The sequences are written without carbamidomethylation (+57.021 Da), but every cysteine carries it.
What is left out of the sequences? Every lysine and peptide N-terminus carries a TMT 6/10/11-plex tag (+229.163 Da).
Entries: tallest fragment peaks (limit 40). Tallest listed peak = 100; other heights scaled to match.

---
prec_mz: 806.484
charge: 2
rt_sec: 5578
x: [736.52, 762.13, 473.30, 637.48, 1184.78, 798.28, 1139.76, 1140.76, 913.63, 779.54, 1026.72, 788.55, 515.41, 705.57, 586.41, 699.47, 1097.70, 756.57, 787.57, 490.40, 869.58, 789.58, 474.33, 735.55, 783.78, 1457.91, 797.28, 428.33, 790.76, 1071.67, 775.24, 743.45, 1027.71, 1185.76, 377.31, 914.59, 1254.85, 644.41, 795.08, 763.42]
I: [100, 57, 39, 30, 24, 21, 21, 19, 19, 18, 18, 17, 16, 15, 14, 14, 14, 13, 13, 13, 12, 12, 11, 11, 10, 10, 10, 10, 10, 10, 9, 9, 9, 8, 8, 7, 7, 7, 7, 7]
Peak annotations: y4 at 515.41, y5 at 644.41, y6 at 743.45, y8 at 913.63, y9 at 1026.72, y10 at 1139.76, y11 at 1254.85, b2 at 473.30, b3 at 586.41, b4 at 699.47, b5 at 756.57, b6 at 869.58, b8 at 1097.70, b2 isotope at 474.33, y8 isotope at 914.59, y9 isotope at 1027.71
Peptide: QDIIGIVELINR (0.99)
PTMs: only the fixed ones | Molecular formula: C69[13C]4H127N18[15N]O21 | Intensity explained: 34% | Backbone bonds with an ion: 8 of 11 | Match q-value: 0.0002 | Source protein: GAF (Synpcc7942_1998, Q31LP1) | Protein positions: 141-152

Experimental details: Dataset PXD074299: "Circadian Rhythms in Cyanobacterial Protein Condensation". organism=Synechococcus elongatus PCC 7942 = FACHB-805. Experimental condition: strain: PCC 7942; time: dawn; extract: soluble supernatant fraction. The peptides come from proteins digested with trypsin. These are CID spectra acquired on Orbitrap Fusion Lumos. Fragments were measured at unit resolution, so match them within 0.5 m/z.